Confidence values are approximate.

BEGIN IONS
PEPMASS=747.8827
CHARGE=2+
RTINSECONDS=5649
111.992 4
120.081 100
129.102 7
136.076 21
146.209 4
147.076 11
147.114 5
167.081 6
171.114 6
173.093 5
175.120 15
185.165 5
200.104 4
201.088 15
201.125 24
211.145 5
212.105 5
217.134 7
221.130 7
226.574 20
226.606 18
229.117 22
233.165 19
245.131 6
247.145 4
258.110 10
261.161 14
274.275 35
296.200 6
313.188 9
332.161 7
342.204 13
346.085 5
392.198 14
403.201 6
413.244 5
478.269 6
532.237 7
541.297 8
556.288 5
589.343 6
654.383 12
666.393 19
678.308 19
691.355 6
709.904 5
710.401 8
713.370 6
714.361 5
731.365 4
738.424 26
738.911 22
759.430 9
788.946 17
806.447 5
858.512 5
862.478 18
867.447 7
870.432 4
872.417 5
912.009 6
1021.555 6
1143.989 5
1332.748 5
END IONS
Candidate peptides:
#1 DLLAQLYPSFAEGA, 0.99
Modifications: none | Formula: C69H103N15O22 | Calculated monoisotopic mass: 1493.7402 Da | Specificity: one end was not made by the enzyme | Order not shown by the fragments: D1-L2, P8-E12, G13-A14
Peak identities:
m/z 120.081: imm(F)
m/z 201.125: a2
m/z 229.117: b2
m/z 136.076: imm(Y)
m/z 678.308: y7
m/z 342.204: b3
m/z 654.383: b6
m/z 147.076: y2
m/z 258.110: y3-H2O
m/z 313.188: LAQ internal
m/z 541.297: b5
m/z 532.237: PSFAE internal
m/z 332.161: PSF internal
m/z 403.201: PSFA internal
m/z 413.244: b4

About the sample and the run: Organism(s): Arabidopsis thaliana. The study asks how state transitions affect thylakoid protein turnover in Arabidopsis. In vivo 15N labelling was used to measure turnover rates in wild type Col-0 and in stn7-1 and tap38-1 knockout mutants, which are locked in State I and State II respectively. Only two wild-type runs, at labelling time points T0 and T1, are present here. Conditions of this sample: strain: Col-0; genotype: wild type; treatment: 15N metabolic labelling. Enzymatic digestion was performed using trypsin. The instrument in this experiment was Orbitrap Exploris 240; ions were fragmented by HCD.